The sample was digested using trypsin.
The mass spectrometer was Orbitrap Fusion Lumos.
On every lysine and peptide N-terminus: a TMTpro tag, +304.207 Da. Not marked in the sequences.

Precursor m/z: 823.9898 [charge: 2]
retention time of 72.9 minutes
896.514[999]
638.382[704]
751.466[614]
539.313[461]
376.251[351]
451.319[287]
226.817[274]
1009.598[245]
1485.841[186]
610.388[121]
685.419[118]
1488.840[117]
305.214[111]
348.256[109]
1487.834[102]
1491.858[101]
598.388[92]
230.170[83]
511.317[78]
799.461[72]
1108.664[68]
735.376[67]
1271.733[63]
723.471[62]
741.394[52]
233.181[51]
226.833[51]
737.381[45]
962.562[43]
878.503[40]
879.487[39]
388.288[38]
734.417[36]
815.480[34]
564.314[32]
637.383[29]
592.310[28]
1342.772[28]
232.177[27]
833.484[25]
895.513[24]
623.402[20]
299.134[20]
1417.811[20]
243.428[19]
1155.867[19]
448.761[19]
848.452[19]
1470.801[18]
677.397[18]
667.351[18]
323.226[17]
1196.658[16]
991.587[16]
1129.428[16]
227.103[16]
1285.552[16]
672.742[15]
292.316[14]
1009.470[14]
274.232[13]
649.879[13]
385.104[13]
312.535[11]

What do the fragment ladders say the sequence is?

Precursor neutral mass is 1645.965 Da (m/z 823.9898, charge state 2+).

From the C-terminus, the y series, with water plus one proton (19.018) as its origin:
y1 451.319: +432.301 = K(+304.21)
y2 598.388: +147.069 = F
y3 685.419: +87.031 = S
y4 799.461: +114.042 = N
y5 896.514: +97.053 = P
y6 1009.598: +113.084 = L/I
y7 1108.664: +99.066 = V
y8 1271.733: +163.069 = Y
Delta (MH+ - last y): 375.24 = A with the terminal +304.21

Start at 1.007 (a proton) and follow the b series from the N-terminus:
b1 376.251: +375.244 = A with the terminal +304.21
b2 539.313: +163.062 = Y
b3 638.382: +99.069 = V
b4 751.466: +113.084 = L/I
b6 962.562: +211.096 = a gap consistent with N + P
b8 1196.658: +234.096 = a gap consistent with A + Y, or F + S, or H + P
From the last b ion to the whole peptide (MH+ - H2O): 432.30 = K(+304.21)

The matching peptide is AYVLPNSFK; 1645.969 Da is its calculated mass. The masses do not tell L from I, so that choice is not read from the ladders.

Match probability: 99%
Peak assignments: 299.134 = int. PNS, 305.214 = tag ion, 348.256 = a(1), 376.251 = b(1), 448.761 = y(5)^2+, 451.319 = y(1), 511.317 = a(2), 539.313 = b(2), 598.388 = y(2), 610.388 = a(3), 638.382 = b(3), 685.419 = y(3), 723.471 = a(4), 751.466 = b(4), 799.461 = y(4), 815.480 = prec-17^2+, 878.503 = y(5)-18, 879.487 = y(5)-17, 896.514 = y(5), 962.562 = b(6), 991.587 = y(6)-18, 1009.598 = y(6), 1108.664 = y(7), 1196.658 = b(8), 1271.733 = y(8)